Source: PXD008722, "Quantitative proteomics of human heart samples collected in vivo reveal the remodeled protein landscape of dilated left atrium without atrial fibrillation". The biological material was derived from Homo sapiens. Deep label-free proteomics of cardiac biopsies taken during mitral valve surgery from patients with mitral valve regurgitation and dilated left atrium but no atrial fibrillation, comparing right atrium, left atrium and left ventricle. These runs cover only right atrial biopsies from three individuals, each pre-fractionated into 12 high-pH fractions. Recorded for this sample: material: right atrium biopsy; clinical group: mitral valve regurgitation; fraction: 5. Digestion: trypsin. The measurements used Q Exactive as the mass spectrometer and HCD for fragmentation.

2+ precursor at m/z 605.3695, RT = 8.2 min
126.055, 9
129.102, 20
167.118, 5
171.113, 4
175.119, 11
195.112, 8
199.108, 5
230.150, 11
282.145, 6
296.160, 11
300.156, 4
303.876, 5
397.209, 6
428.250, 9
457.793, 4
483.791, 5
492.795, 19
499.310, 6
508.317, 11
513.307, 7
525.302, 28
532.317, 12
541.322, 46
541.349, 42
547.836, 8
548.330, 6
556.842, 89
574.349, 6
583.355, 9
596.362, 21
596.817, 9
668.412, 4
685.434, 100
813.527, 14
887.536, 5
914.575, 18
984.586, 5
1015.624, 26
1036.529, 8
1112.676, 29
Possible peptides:
1. PPTTKPLTARK (confident, 99%)
PTMs: none
Theoretical neutral mass: 1208.7241 Da
Precursor mass error: +0.3 ppm
Intensity explained: 71%
Protein: NADH dehydrogenase [ubiquinone] 1 alpha subcomplex subunit 12 (NDUFA12, Q9UI09)
Neutral mass: 1208.724 Da
Specificity: one end was not made by the enzyme
Peak labels: 129.102 -> y1-H2O; 167.118 -> a2; 171.113 -> internal-PT-CO; 195.112 -> b2; 199.108 -> internal-PT; 230.150 -> internal-TK; 282.145 -> internal-PTT-H2O; 296.160 -> b3; 300.156 -> internal-PTT; 397.209 -> b4; 428.250 -> internal-PTTK; 457.793 -> y8++; 499.310 -> y9-H2O++; 508.317 -> y9++; 525.302 -> b5; 532.317 -> b10++; 547.836 -> y10-H2O++; 548.330 -> y10-NH3++; 556.842 -> y10++; 596.362 -> precursor-H2O++; 668.412 -> y6-NH3; 685.434 -> y6; 813.527 -> y7; 914.575 -> y8; 1015.624 -> y9; 1112.676 -> y10